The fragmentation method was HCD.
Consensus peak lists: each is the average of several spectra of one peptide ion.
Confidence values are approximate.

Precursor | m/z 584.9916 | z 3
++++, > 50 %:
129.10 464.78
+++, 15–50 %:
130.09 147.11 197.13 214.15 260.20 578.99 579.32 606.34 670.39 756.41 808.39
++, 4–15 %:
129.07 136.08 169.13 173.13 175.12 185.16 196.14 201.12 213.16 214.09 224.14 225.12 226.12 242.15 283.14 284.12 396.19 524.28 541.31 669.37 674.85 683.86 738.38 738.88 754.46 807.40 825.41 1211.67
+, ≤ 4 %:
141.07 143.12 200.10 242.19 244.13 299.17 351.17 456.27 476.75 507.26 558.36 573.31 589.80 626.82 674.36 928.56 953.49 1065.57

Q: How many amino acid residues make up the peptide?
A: Peptide length = 16 residues.

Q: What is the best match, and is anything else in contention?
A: QLGDKPADVRDVAQLK [high]

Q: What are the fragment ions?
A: 147.11 -> y1 | 260.20 -> y2 | 558.36 -> y5 | 928.56 -> y8 | 464.78 -> y8++ | 1211.67 -> y11 | 606.34 -> y11++ | 670.39 -> y12++ | 756.41 -> y14++ | 242.15 -> b2 | 299.17 -> b3 | 825.41 -> b8 | 129.10 -> y1-H2O | 130.09 -> y1-NH3 | 242.19 -> y2-H2O | 456.27 -> y8-NH3++ | 224.14 -> b2-H2O | 225.12 -> b2-NH3 | 396.19 -> b4-H2O | 524.28 -> b5-H2O | 807.40 -> b8-H2O | 808.39 -> b8-NH3 | 589.80 -> b11-NH3++ | 674.36 -> b13-H2O++ | 674.85 -> b13-NH3++ | 738.38 -> b14-H2O++ | 738.88 -> b14-NH3++ | 214.15 -> a2 | 578.99 -> precursor-H2O+++ | 579.32 -> precursor-NH3+++ | 200.10 -> internal AQ | 244.13 -> internal DK | 284.12 -> internal PAD

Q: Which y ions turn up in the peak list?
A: y1, y2, y5, y8, y11, y12 and y14.

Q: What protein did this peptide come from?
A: Phosphoribosylformylglycinamidine synthase (purL, P15254), residues 849 to 864.

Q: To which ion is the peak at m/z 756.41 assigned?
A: m/z: 756.41 | Ion: y14++ | Description: the last 14 residues (GDKPADVRDVAQLK), charge 2+